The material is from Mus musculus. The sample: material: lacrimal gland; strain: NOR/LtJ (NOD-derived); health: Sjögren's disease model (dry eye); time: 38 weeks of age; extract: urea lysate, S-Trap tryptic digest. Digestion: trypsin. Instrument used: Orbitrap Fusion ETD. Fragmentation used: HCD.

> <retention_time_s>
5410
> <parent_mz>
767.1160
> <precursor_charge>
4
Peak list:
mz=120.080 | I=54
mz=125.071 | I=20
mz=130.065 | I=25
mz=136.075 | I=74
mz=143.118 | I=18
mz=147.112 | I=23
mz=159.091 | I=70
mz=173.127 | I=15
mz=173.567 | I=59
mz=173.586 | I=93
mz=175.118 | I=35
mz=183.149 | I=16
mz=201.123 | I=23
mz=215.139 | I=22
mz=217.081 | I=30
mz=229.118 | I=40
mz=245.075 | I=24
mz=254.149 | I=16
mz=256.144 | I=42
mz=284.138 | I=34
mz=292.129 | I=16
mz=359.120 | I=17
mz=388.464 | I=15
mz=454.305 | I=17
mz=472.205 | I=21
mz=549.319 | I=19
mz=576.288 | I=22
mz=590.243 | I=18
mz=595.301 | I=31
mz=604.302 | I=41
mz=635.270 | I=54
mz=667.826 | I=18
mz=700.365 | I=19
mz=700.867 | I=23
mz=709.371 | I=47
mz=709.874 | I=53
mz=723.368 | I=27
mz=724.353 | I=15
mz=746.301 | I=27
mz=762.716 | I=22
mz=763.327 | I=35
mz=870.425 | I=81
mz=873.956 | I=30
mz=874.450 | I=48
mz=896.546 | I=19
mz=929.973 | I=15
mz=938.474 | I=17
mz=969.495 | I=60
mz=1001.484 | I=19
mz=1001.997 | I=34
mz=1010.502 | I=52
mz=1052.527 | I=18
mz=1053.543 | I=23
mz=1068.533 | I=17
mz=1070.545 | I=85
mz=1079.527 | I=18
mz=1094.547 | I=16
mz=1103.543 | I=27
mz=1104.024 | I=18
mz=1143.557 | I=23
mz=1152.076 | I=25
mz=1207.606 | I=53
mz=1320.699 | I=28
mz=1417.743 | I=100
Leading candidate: LDENYQPWGSESELPLHTVFFNTWR
Confidence in the match: confident, 99%
Formula: C142H197N35O42 | Precursor mass error: -0.2 ppm | Matched intensity: 75% | Cleavages seen: 17 of 24 | Protein's organism: Mus musculus | Order not shown by the fragments: L1-D2, E3-N4, G9-S10, S12-L14, N22-W24
Fragment matches: {"imm F": 120.080, "imm Y": 136.075, "imm W": 159.091, "y1": 175.118, "a2": 201.123, "internal SE": 217.081, "b2": 229.118, "internal DE": 245.075, "internal PW-28": 256.144, "internal PW": 284.138, "internal YQ": 292.129, "internal DEN": 359.120, "b4": 472.205, "y4": 576.288, "y9-18(2+)": 595.301, "y9(2+)": 604.302, "b5": 635.270, "y11-18(2+)": 700.365, "y11-17(2+)": 700.867, "y11(2+)": 709.371, "y11(2+) iso1": 709.874, "y5": 723.368, "b6-17": 746.301, "b6": 763.327, "y6": 870.425, "y14(2+)": 873.956, "y14(2+) iso1": 874.450, "y15-17(2+)": 929.973, "y15(2+)": 938.474, "y7": 969.495, "y17-18(2+)": 1001.484, "y17-17(2+)": 1001.997, "y17(2+)": 1010.502, "y8-18": 1052.527, "y8": 1070.545, "y18-18(2+)": 1094.547, "y18(2+)": 1103.543, "y19-17(2+)": 1143.557, "y19(2+)": 1152.076, "y9": 1207.606, "y10": 1320.699, "y11": 1417.743}